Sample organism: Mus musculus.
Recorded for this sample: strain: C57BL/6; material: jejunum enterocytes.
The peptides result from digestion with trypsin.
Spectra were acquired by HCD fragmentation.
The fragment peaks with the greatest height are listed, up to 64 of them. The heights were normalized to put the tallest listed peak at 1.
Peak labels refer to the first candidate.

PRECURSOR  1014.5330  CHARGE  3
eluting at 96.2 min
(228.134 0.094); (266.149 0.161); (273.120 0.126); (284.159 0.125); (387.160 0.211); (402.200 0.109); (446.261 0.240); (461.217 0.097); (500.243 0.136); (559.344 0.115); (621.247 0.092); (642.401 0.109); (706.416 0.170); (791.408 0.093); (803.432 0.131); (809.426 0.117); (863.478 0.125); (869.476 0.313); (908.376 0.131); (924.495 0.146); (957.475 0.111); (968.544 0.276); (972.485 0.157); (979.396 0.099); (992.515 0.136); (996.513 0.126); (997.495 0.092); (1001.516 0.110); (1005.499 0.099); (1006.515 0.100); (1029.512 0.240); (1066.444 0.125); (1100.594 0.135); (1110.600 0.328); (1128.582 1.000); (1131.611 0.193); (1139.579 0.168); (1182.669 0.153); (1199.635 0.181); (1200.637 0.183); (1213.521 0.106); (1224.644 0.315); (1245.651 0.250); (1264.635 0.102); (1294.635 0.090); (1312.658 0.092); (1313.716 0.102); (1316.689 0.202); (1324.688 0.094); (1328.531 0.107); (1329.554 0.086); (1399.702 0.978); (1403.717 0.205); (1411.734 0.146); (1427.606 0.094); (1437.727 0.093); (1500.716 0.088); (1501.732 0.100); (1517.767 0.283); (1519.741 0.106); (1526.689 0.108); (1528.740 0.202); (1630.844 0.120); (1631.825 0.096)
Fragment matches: 446.261 (y4), 559.344 (y5 +L), 706.416 (y6 +F), 869.476 (y7 +Y), 968.544 (y8 +V), 1131.611 (y9 +Y), 1245.651 (y10 +N), 1316.689 (y11 +A), 1403.717 (y12 +S), 1517.767 (y13 +N), 1630.844 (y14 +I), 809.426 (b8), 972.485 (b9 +Y), 1029.512 (b10 +G), 1128.582 (b11 +V), 1312.658 (b13 +PS), 1411.734 (b14 +V), 1001.516 (a10), 1100.594 (a11), 266.149 (internal-VPS-H2O), 273.120 (internal-NSA), 284.159 (internal-VPS), 387.160 (internal-NSAN)
Assignment: GFPVAHSIYGVPSVINSANYVYFLGLEK, firm, 99%
Modifications: none | Precursor error: +2.4 ppm | Bonds covered: 16 of 27 | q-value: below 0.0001 | Protein's organism: Mus musculus | Observed mass: 3040.577 Da | Order not fixed by the main ion series: G1-I8, P12-S13, G25-K28
Looks chimeric with: EAFQEALAAAGDKLVVVDFSATWC[Carbamidomethyl]GPC[Carbamidomethyl]K, 3+, precursor 1014.16. Ions: 461.217 (y4), 621.247 (y5), 908.376 (y7), 1066.444 (y9), 1328.531 (y11), 1427.606 (y12)